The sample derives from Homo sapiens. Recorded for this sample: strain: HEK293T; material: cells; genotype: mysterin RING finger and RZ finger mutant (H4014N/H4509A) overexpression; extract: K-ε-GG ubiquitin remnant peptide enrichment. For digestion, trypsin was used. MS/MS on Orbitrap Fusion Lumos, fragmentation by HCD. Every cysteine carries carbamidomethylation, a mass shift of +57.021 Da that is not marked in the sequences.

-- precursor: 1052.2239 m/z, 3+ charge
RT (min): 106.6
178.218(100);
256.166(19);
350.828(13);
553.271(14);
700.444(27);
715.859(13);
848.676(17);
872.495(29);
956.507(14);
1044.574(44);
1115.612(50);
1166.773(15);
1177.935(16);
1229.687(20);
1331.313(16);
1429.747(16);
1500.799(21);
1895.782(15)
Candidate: AAIISAEGDSK[GG]AAELIANSLATAGDGLIELR, uncertain
Observed mass: 3153.650 Da
Assignments:
256.166 → b3
700.444 → y6
872.495 → y8
1044.574 → y10
1115.612 → y11
1429.747 → y14
1500.799 → y15